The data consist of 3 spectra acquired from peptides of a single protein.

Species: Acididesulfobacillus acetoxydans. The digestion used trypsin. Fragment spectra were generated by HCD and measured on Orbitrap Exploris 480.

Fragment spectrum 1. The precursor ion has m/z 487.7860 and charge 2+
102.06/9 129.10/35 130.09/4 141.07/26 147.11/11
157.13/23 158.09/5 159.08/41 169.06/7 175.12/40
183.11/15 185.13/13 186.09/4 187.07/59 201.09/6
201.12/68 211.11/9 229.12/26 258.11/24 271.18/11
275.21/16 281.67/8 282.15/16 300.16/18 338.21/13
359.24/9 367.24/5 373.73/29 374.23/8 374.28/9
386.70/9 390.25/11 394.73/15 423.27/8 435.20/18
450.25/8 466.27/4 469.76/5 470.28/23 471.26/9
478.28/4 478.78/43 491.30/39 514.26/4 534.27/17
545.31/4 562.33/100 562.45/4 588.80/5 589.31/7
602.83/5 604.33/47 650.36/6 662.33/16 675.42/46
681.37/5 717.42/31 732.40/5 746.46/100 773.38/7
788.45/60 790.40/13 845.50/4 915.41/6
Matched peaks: 175.12: y1, 390.25: y3, 491.30: y4, 562.33: y5, 281.67: y5^2+, 675.42: y6, 338.21: y6^2+, 746.46: y7, 373.73: y7^2+, 423.27: y8^2+, 229.12: b2, 300.16: b3, 158.09: y1-NH3, 545.31: y5-NH3, 211.11: b2-H2O, 282.15: b3-H2O, 466.27: b5-H2O, 102.06: a1, 201.12: a2, 478.78: precursor-H2O^2+, 157.13: internal-AL-CO, 185.13: internal-AL
Putative IDs: {"EVALATSKR": "99%"}

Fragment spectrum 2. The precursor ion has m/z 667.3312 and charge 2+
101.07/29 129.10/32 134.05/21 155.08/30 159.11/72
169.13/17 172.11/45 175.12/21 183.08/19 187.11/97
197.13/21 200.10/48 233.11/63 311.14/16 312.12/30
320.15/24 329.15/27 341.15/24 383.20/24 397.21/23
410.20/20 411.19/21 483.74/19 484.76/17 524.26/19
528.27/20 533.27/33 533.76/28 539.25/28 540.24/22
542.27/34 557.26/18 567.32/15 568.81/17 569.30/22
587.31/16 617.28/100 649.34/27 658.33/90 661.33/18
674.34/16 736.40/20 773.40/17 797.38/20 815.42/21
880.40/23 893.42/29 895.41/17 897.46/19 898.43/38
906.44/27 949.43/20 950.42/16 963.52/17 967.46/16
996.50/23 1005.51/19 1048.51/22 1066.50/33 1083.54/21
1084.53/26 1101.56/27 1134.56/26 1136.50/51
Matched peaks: 134.05: y1, 233.11: y2, 320.15: y3, 906.44: y8, 1005.51: y9, 1134.56: y10, 200.10: b2, 329.15: b3, 557.26: b5, 183.08: b2-NH3, 311.14: b3-H2O, 312.12: b3-NH3, 410.20: b4-H2O, 411.19: b4-NH3, 539.25: b5-H2O, 540.24: b5-NH3, 898.43: b8-NH3, 996.50: b9-H2O, 1083.54: b10-H2O, 1084.53: b10-NH3, 542.27: b10-H2O^2+, 101.07: a1, 172.11: a2, 658.33: precursor-H2O^2+, 159.11: internal-VS-CO, 187.11: internal-VS
Putative IDs: {"QAEVEKETVSVD": "99%"}

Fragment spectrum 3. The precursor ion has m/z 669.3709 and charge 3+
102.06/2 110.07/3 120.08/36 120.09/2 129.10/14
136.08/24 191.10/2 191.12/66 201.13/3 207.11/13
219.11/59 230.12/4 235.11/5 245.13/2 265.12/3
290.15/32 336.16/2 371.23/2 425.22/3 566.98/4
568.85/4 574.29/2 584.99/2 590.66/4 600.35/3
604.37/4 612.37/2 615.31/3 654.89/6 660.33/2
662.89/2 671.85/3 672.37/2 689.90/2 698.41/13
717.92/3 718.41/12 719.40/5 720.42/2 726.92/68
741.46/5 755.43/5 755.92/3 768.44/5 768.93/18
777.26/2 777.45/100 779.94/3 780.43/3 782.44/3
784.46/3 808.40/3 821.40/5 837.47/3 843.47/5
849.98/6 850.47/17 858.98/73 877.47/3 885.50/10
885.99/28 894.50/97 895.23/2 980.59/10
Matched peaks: 230.12: y2, 600.35: y5, 784.46: y7, 980.59: y9, 568.85: y10^2+, 604.37: y11^2+, 654.89: y12^2+, 698.41: y13^2+, 726.92: y14^2+, 777.45: y15^2+, 858.98: y16^2+, 894.50: y17^2+, 219.11: b2, 290.15: b3, 689.90: y13-NH3^2+, 717.92: y14-H2O^2+, 718.41: y14-NH3^2+, 768.44: y15-H2O^2+, 768.93: y15-NH3^2+, 849.98: y16-H2O^2+, 850.47: y16-NH3^2+, 885.50: y17-H2O^2+, 885.99: y17-NH3^2+, 191.12: a2, 207.11: internal-AY-CO, 235.11: internal-AY, 265.12: internal-YT, 336.16: internal-AYT, 120.08: immonium F, 136.08: immonium Y
Putative IDs: {"AFAYTGSTARPVLATIRPN": "99%"}

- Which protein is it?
  Electron transfer flavoprotein subunit alpha (DEACI_0460, A0A8S0WVS4).

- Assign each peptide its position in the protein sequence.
  AFAYTGSTARPVLATIRPN (143-161), QAEVEKETVSVD (173-184), EVALATSKR (194-202).

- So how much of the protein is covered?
  A total of 40 of 329 residues (12%).